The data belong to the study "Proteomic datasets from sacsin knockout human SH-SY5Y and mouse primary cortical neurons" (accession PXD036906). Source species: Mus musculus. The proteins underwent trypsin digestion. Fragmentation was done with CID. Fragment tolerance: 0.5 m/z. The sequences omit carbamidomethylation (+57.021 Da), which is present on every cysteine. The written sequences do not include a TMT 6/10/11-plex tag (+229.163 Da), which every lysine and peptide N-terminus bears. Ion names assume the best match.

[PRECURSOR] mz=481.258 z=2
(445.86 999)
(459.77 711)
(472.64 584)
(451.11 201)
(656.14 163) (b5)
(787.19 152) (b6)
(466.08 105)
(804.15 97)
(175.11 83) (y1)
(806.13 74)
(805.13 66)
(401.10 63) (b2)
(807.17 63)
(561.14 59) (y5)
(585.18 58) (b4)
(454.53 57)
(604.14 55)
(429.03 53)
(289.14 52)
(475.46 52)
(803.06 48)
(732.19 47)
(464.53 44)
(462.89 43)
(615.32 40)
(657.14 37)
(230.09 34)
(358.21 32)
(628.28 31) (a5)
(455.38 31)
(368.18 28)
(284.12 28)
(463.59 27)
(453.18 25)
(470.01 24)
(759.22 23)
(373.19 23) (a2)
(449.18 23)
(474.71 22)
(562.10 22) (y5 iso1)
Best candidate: GNPSAMR
Confidence in the match: 0.95
Calculated mass: 960.5014 Da
Share of listed intensity explained: 15%
Bonds covered: 4 of 6
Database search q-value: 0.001
Protein match: E3 ubiquitin-protein ligase MIB1 (Mib1, Q80SY4)
Taxon: Mus musculus
Residues the ladder does not order: G1-N2, P3-S4